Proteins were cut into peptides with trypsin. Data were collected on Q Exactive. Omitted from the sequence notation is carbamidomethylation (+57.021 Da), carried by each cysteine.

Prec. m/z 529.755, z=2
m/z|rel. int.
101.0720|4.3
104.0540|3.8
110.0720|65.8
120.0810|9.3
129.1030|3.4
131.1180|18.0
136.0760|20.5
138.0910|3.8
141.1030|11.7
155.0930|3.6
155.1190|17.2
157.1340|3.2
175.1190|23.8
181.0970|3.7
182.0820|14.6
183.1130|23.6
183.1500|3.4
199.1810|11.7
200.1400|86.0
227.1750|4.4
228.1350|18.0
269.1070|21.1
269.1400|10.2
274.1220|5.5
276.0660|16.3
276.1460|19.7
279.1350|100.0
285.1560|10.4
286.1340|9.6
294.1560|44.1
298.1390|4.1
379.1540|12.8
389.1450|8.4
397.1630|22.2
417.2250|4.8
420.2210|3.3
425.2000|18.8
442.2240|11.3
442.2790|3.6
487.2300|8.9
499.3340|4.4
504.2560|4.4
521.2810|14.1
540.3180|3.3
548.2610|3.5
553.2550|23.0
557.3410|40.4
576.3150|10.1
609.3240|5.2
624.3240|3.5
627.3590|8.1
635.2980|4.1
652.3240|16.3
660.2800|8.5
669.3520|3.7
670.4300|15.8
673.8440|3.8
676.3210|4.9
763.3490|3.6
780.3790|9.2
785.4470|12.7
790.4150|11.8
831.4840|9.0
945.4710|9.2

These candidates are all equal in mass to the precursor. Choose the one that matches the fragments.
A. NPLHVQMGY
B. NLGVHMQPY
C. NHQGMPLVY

B, namely NLGVHMQPY. Matched b and y ion counts: 1 for A, 7 for B and 1 for C.

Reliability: 99%
Fragment assignments: y2 (279.1350), a2 (200.1400), imm(H) (110.0720), int GVH (294.1560), int HMQ (397.1630), int HM (269.1070), imm(Y) (136.0760), int GVHM (425.2000), b2 (228.1350), b6 (652.3240), y1 (182.0820), b5 (521.2810), b3 (285.1560), b7 (780.3790), b5-NH3 (504.2560), imm(Q) (101.0720), b6-NH3 (635.2980), imm(M) (104.0540), b7-NH3 (763.3490)